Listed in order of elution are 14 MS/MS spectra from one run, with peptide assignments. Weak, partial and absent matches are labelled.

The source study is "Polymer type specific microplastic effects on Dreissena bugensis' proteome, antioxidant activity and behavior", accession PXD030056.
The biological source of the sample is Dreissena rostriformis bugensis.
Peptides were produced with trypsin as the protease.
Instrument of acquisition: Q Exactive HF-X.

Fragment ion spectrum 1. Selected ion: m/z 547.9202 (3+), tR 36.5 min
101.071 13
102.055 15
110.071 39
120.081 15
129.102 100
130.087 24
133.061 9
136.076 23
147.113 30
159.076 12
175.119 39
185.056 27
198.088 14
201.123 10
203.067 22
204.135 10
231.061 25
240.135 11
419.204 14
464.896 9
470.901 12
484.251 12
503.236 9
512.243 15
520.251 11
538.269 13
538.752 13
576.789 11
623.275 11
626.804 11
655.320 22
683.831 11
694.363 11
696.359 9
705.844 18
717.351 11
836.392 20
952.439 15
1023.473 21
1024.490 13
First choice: DDTGTKAEEDRFEK isolated at M+1
How sure: 0.99
Could also be: none close
Chemical formula: C67H105N19O29 | Share of listed intensity explained: 52% | Stretches of unproven order: T5-K6, D10-E13
Peak assignments:
147.113	y1 +K
694.363	y5
952.439	y7 +EE
1023.473	y8 +A
512.243	y8(2+)
626.804	y10(2+) +TK
655.320	y11(2+) +G
705.844	y12(2+) +T
470.901	y12(3+)
231.061	b2 +DD
129.102	y1-H2O
130.087	y1-NH3
503.236	y8-H2O(2+)
203.067	a2
419.204	int DRF
102.055	Imm-E
120.081	Imm-F

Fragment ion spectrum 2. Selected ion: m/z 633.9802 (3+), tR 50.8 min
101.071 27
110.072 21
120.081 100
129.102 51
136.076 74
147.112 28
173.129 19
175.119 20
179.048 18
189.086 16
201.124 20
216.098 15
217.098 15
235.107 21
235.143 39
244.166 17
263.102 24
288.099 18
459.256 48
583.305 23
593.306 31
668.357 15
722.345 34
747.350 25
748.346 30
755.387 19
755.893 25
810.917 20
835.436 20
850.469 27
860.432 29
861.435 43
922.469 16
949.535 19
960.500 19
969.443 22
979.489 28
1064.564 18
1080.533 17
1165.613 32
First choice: FDQSSAVTDVQANRPHK
How sure: 0.99
Could also be: none close
Chemical formula: C80H126N26O28 | Share of listed intensity explained: 43% | Stretches of unproven order: F1-D2, A6-V7, Q11-H16
Peak assignments:
147.112	y1 +K
850.469	y7
949.535	y8 +V
1064.564	y9 +D
1165.613	y10 +T
583.305	y10(2+)
668.357	y12(2+) +AV
755.387	y14(2+) +SS
263.102	b2 +FD
129.102	y1-H2O
810.917	y15-NH3(2+)
235.107	a2
101.071	Imm-Q
110.072	Imm-H
120.081	Imm-F
755.893	y14(2+)+i

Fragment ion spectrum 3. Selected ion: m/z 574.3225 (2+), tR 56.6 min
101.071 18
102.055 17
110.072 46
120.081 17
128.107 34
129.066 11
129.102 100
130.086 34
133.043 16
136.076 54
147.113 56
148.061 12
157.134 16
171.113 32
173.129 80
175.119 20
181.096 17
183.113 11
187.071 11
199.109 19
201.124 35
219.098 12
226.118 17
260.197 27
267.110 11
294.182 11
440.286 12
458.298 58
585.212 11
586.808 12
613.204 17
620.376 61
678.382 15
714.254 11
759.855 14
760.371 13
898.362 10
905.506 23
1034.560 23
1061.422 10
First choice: LGEEVPFTKK
How sure: 0.75
Could also be: none of these, 0.25
Peak assignments:
147.113	y1 +K
620.376	y5
1034.560	y9
171.113	b2 +LG
129.102	y1-H2O
130.086	y1-NH3
102.055	Imm-E
120.081	Imm-F

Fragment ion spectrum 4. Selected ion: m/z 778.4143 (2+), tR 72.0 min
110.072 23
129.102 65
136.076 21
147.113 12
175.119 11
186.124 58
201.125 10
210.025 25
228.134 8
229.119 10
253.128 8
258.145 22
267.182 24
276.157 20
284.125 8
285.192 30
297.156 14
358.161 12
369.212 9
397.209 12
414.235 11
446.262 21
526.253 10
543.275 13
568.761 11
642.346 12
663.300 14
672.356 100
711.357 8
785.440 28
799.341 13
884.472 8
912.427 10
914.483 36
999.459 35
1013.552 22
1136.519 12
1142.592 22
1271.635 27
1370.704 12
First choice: unknown

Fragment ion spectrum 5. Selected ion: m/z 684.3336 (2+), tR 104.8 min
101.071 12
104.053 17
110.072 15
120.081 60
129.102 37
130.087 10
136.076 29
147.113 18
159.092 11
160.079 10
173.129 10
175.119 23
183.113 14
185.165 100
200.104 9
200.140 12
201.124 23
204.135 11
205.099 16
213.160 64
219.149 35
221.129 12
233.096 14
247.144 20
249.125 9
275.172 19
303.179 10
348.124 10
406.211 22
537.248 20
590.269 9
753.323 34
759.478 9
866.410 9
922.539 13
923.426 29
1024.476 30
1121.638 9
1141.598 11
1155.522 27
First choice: IVMTGISEMMAGK
How sure: 0.90
Could also be: none close
Chemical formula: C57H102N14O18S3 | Share of listed intensity explained: 63% | Stretches of unproven order: I1-V2, S7-E8
Peak assignments:
147.113	y1 +K
204.135	y2 +G
275.172	y3 +A
406.211	y4 +M
537.248	y5 +M
753.323	y7 +SE
866.410	y8 +I
923.426	y9 +G
1024.476	y10 +T
1155.522	y11 +M
213.160	b2 +IV
129.102	y1-H2O
130.087	y1-NH3
185.165	a2
173.129	int IS-CO
183.113	int IS-H2O
201.124	int IS
205.099	int MT-CO
233.096	int MT
348.124	int SEM
104.053	Imm-M

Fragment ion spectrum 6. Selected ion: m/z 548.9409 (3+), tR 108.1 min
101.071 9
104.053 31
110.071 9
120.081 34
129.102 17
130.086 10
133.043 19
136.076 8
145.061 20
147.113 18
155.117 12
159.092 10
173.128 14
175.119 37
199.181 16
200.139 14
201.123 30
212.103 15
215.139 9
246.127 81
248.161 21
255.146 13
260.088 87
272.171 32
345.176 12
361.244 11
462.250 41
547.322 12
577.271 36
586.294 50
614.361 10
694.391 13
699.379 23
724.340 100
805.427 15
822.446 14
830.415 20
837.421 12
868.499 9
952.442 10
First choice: LINPNMMMLGQEPR isolated at M+1
How sure: 0.90
Could also be: none close
Chemical formula: C69H118N20O20S3 | Share of listed intensity explained: 24% | Stretches of unproven order: L1-M7, G10-E12
Peak assignments:
175.119	y1 +R
272.171	y2 +P
586.294	y5 +GQE
699.379	y6 +L
830.415	y7 +M
255.146	y2-NH3
199.181	a2
101.071	Imm-Q
104.053	Imm-M

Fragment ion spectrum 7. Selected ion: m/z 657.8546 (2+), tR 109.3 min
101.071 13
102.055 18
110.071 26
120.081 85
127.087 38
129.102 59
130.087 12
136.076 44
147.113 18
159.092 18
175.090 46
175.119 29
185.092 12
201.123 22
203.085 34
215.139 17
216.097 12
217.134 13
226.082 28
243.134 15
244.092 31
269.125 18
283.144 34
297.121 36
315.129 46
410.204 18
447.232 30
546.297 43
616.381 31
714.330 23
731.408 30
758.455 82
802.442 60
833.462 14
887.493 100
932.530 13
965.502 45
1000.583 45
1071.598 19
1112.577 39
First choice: ENALEVLVNTGR
How sure: 0.99
Could also be: none close
Chemical formula: C55H95N17O20 | Share of listed intensity explained: 47% | Stretches of unproven order: E1-N2, V6-L7, N9-G11
Peak assignments:
175.119	y1 +R
447.232	y4 +NTG
546.297	y5 +V
758.455	y7 +VL
887.493	y8 +E
1000.583	y9 +L
1071.598	y10 +A
244.092	b2 +EN
315.129	b3 +A
226.082	b2-H2O
297.121	b3-H2O
410.204	b4-H2O
965.502	b9-NH3
102.055	a1
216.097	a2
215.139	int LE-CO
243.134	int LE

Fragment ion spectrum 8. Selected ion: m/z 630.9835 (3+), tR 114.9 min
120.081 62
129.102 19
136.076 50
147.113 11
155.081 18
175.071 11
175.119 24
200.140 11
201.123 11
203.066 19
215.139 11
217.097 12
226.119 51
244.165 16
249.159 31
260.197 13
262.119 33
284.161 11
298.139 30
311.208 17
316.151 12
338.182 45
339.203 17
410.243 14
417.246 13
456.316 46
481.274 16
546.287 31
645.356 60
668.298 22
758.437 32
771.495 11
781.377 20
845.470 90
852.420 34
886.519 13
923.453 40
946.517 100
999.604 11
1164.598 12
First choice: no peptide assigned

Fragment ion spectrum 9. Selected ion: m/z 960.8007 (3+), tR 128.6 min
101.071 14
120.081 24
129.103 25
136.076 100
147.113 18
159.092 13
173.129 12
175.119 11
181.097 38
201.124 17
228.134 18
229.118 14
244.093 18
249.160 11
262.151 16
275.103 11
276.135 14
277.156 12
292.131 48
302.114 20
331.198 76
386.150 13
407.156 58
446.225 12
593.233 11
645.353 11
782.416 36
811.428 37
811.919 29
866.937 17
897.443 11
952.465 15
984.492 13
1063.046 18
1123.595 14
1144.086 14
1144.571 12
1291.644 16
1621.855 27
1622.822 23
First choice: YQDWYGVAFKPC[Carbamidomethyl]Q[Deamidated]LLLDHAKDPSK
How sure: 0.75
Could also be: YQDWYGVAFKPC[Carbamidomethyl]QLLLDHAKDPSK isolated at M+1, 0.20
Peak assignments for the first candidate:
147.113	y1 +K
331.198	y3 +PS
446.225	y4 +D
645.353	y6 +AK
782.416	y7 +H
897.443	y8 +D
1123.595	y10 +LL
1622.822	y14
811.919	y14(2+)
1063.046	y19(2+)
1144.571	y20(2+) +Y
292.131	b2 +YQ
407.156	b3 +D
593.233	b4 +W
129.103	y1-H2O
275.103	b2-NH3
201.124	int LD-CO
228.134	int GVA
229.118	int LD
244.093	int QD
302.114	int DW
101.071	Imm-Q
120.081	Imm-F
136.076	Imm-Y
159.092	Imm-W

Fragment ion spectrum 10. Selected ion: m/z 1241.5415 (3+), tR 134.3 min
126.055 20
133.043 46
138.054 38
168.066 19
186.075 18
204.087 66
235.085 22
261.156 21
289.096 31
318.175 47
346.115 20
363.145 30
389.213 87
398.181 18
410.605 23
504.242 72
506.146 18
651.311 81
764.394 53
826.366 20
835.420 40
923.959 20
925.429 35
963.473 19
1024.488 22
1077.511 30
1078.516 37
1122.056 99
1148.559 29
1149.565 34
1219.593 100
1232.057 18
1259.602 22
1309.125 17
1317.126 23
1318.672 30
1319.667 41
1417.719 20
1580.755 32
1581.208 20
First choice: GAC[Carbamidomethyl]GC[Carbamidomethyl]GPSNNDN[Deamidated]QFPWNHSGFVVAANQALFDAGGGK
How sure: 0.70
Could also be: GAC[Carbamidomethyl]GC[Carbamidomethyl]GPSNNDNQ[Deamidated]FPWNHSGFVVAANQALFDAGGGK, 0.05; GAC[Carbamidomethyl]GC[Carbamidomethyl]GPSNN[Deamidated]DNQFPWNHSGFVVAANQALFDAGGGK, 0.05; GAC[Carbamidomethyl]GC[Carbamidomethyl]GPSN[Deamidated]NDNQFPWNHSGFVVAANQALFDAGGGK, 0.05; none of these, 0.15
Peak assignments for the first candidate:
261.156	y3 +GGK
318.175	y4 +G
389.213	y5 +A
504.242	y6 +D
651.311	y7 +F
764.394	y8 +L
835.420	y9 +A
963.473	y10 +Q
1077.511	y11 +N
1148.559	y12 +A
1219.593	y13 +A
1318.672	y14 +V
1417.719	y15 +V
1122.056	y22(2+)
1259.602	y24(2+) +QF
1317.126	y25(2+) +N[Deamidated]
1580.755	y30(2+)
289.096	b3 +GAC[Carbamidomethyl]
346.115	b4 +G
506.146	b5 +C[Carbamidomethyl]
398.181	int PWN
133.043	Imm-C(cam)
1078.516	y11+i
1149.565	y12+i
1319.667	y14+i

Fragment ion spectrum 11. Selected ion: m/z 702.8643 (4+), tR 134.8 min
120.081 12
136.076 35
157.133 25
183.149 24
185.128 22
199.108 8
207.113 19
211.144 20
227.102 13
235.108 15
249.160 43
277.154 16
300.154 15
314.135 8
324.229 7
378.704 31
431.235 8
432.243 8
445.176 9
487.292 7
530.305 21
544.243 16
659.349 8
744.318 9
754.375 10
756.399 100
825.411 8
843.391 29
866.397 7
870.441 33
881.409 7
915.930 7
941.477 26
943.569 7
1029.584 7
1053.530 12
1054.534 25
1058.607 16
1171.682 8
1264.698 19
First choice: no reliable match

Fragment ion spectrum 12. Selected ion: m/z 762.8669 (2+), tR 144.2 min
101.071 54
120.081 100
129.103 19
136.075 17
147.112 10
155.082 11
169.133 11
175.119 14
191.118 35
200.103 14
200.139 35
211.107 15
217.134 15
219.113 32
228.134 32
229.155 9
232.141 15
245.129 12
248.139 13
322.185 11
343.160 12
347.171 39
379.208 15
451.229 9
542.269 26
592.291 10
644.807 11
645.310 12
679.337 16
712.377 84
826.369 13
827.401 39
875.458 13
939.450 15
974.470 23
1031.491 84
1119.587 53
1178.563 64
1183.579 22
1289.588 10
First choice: FAQFGFDGLYFGR
How sure: 0.99
Could also be: none close
Chemical formula: C75H97N17O18 | Share of listed intensity explained: 66% | Stretches of unproven order: F1-A2, G8-L9
Peak assignments:
175.119	y1 +R
232.141	y2 +G
379.208	y3 +F
542.269	y4 +Y
712.377	y6 +GL
827.401	y7 +D
974.470	y8 +F
1031.491	y9 +G
1178.563	y10 +F
219.113	b2 +FA
347.171	b3 +Q
1289.588	y11-NH3
644.807	y11-H2O(2+)
191.118	a2
200.103	int AQ
101.071	Imm-Q
120.081	Imm-F
136.075	Imm-Y
645.310	y11-H2O(2+)+i

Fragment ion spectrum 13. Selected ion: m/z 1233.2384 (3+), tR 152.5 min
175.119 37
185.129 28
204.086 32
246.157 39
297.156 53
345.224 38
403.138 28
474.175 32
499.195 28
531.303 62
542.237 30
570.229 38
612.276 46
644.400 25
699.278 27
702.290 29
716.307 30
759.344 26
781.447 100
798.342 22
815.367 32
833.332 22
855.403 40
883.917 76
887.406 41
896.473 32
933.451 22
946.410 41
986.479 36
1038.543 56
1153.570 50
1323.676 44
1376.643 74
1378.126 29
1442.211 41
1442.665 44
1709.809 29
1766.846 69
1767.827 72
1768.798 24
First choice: not identified

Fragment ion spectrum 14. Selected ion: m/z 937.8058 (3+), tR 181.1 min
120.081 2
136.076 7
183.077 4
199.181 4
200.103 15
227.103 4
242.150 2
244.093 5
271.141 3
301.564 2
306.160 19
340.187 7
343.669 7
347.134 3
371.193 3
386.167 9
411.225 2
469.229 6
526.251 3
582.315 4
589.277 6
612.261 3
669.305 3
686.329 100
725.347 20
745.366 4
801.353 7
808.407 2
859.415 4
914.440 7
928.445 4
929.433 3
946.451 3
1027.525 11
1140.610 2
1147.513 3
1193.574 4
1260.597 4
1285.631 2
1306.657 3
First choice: AQADPELP[Oxidation]LEELYNAIIIDPPADMR isolated at M+1
How sure: 0.75
Could also be: none of these, 0.25
Peak assignments:
306.160	y2 +MR
589.277	y5 +PAD
686.329	y6 +P
343.669	y6(2+)
801.353	y7 +D
914.440	y8 +I
1027.525	y9 +I
1140.610	y10 +I
200.103	b2 +AQ
271.141	b3 +A
386.167	b4 +D
612.261	b6 +PE
725.347	b7 +L
669.305	y6-NH3
183.077	b2-NH3
227.103	int PE
340.187	int PEL
136.076	Imm-Y